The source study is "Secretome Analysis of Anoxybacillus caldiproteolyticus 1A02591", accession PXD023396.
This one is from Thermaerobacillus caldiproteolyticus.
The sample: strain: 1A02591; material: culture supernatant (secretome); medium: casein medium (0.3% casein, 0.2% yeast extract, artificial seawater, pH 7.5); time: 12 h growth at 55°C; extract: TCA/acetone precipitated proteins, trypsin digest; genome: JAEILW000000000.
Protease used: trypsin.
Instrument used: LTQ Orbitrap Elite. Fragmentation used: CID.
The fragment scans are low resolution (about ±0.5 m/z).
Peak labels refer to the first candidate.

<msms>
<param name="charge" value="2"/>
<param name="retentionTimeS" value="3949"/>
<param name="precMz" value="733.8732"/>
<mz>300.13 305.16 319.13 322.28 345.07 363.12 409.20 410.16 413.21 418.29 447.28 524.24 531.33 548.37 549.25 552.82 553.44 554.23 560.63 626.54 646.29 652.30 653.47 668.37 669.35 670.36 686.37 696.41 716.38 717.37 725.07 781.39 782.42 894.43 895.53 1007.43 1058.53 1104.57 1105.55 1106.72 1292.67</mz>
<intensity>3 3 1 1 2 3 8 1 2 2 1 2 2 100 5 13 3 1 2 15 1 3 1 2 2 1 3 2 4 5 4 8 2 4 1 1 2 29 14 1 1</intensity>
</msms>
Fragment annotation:
mz,ion
409.20,y3
524.24,y4
652.30,y5
781.39,y6
894.43,y7
1104.57,y9
552.82,y9^2
626.54,y10^2
363.12,b3
686.37,b6
1058.53,b9
345.07,b3-H2O
668.37,b6-H2O
725.07,parent-H2O^2
410.16,y3 isotope
653.47,y5 isotope
782.42,y6 isotope
895.53,y7 isotope
1105.55,y9 isotope
Suggested sequence: NTFPLIEQDPHR (99%)
Modifications: none
Elemental formula: C65H99N19O20
Error: +0.3 ppm
Backbone bonds with an ion: 7 of 11
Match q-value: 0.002
Protein: UPF0173 metal-dependent hydrolase HNR31_000553 (HNR31_000553, A0A7W0BWT1)
Location: 194-205
Neutral mass: 1465.732 Da
Cleavage: one end was not made by the enzyme